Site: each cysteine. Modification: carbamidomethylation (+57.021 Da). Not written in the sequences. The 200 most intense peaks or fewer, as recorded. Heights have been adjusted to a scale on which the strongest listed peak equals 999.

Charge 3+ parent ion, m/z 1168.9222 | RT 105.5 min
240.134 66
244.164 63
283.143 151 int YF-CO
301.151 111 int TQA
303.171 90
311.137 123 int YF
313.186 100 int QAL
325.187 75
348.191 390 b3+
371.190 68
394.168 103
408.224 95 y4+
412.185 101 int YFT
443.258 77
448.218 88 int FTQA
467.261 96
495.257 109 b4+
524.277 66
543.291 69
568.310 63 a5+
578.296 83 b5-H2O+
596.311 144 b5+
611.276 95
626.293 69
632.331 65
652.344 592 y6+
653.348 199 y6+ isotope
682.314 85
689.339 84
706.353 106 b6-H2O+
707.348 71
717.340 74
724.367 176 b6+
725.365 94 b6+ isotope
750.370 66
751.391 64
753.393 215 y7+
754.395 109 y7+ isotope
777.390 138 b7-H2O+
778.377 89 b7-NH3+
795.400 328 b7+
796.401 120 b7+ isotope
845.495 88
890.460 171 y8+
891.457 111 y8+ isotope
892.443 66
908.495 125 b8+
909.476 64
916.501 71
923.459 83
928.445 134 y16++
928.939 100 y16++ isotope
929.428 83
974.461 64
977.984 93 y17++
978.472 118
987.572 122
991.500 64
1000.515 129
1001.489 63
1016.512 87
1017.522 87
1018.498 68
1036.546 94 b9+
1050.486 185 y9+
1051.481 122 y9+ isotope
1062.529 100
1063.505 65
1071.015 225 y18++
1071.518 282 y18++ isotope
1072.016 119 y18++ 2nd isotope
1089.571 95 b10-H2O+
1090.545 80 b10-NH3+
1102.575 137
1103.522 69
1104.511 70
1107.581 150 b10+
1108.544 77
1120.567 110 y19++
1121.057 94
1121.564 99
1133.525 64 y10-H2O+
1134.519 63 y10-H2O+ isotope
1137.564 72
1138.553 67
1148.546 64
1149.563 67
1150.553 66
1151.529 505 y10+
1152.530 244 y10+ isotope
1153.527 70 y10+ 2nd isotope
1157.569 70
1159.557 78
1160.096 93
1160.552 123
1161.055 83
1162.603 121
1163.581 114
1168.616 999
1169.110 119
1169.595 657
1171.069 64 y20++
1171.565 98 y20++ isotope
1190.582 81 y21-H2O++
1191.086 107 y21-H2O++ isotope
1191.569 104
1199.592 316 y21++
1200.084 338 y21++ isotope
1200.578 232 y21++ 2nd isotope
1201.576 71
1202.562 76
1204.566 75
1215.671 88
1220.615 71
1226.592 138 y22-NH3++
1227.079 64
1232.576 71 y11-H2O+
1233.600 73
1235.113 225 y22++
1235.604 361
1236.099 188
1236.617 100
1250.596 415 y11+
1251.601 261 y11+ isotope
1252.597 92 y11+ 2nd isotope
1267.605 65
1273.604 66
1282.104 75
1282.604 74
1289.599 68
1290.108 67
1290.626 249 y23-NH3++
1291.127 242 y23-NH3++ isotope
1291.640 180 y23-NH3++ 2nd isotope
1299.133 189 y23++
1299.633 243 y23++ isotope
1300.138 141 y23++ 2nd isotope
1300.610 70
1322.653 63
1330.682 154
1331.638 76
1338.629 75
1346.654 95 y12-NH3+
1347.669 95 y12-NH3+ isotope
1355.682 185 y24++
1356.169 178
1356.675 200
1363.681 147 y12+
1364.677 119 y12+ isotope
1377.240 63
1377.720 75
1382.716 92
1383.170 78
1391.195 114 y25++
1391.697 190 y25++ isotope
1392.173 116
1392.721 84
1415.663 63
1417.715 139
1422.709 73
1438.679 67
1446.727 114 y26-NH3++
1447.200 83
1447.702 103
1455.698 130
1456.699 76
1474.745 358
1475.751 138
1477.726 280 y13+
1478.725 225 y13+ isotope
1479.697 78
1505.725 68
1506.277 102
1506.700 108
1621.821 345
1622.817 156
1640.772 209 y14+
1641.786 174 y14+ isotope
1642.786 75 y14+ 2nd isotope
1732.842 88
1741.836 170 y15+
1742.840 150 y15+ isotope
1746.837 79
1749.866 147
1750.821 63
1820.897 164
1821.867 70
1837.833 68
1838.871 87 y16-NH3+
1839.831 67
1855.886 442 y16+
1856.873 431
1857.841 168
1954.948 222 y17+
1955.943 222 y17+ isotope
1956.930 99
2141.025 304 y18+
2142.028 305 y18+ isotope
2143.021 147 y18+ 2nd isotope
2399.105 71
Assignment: AIYFTQALQAGTVWVNTYNIVTCHTPFGGFK (99%)
Modifications: only the fixed ones | Molecular formula: C164H238N40O44S | Calculated mass: 3503.7336 Da | Precursor mass error: +3.2 ppm | Cleavages seen: 24 of 30 | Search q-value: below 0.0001 | From protein: Aldehyde dehydrogenase X, mitochondrial (Aldh1b1, Q9CZS1) | Protein positions: 458-488 | Protein's organism: Mus musculus | Residues whose order the peaks leave open: A1-Y3, P26-F27, G28-K31

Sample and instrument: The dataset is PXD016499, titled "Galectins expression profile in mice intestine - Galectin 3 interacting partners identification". organism=Mus musculus. Experimental condition: strain: C57BL/6; material: jejunum enterocytes. Proteolytic enzyme: trypsin. Fragmentation type: HCD.